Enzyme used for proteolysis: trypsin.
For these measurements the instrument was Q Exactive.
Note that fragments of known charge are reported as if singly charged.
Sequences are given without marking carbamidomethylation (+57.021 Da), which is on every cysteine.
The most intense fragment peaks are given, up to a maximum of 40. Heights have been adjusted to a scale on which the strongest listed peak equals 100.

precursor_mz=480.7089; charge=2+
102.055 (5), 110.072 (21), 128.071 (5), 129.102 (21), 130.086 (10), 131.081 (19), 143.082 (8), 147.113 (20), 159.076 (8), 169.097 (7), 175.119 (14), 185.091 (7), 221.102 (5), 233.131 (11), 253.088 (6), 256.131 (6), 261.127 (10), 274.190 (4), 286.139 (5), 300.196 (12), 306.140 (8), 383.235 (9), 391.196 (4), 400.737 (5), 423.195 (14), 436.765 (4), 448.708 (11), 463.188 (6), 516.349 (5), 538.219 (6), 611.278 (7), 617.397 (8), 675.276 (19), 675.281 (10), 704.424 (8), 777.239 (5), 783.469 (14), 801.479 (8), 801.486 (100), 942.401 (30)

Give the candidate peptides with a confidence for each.
DGIHDM(ox)EK [firm, 99%]

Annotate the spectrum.
mz,ion
102.055,E immonium
110.072,H immonium
129.102,y1-H2O
130.086,y1-NH3
147.113,y1
286.139,b3
423.195,b4
448.708,precursor-CH4SO++
611.278,y5-CH4SO
675.276,y5

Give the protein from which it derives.
Proteasome subunit beta (psmb2, Q6DHI9), residues 186 to 193.

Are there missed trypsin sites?
Count: 0.